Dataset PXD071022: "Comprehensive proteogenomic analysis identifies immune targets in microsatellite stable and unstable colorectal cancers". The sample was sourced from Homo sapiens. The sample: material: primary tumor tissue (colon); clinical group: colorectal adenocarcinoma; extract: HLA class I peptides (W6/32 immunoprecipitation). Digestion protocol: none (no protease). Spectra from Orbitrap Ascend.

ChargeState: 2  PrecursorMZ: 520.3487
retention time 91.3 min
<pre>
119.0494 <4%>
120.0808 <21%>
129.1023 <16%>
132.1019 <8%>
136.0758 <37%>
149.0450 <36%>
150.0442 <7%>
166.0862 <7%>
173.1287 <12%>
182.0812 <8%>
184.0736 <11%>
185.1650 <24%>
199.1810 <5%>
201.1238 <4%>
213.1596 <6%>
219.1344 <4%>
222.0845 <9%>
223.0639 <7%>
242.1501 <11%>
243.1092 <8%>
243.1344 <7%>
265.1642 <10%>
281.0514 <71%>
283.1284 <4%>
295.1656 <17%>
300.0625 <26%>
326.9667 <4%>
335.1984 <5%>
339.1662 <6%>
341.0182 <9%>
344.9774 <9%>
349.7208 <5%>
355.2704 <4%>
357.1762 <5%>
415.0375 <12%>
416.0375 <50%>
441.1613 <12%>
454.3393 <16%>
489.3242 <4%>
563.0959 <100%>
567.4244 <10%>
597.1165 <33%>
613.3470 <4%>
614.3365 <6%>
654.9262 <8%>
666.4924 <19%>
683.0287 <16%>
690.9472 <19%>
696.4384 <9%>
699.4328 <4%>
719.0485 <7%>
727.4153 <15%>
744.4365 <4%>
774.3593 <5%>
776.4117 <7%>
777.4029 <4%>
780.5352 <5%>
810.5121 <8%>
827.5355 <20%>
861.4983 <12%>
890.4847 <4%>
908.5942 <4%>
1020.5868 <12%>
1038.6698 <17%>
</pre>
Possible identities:
- VLKILVNQL, probability 0.99
Modified residues: none
Precursor error: +2.6 ppm
Intensity explained: 16%
Protein: Junction plakoglobin (JUP, P14923)
Residues: 392-400
Species: Homo sapiens
Neutral mass: 1038.683 Da
Order not fixed by the main ion series: V1-L2, K3-I4
Matched peaks:
mz,ion
185.1650,a_2
827.5355,y_7
666.4924,b_6
454.3393,b_4
242.1501,y_2-H2O
567.4244,b_5
810.5121,y_7-NH3
132.1019,y_1
243.1344,y_2-NH3
213.1596,b_2
357.1762,y_3-NH3
780.5352,b_7
908.5942,b_8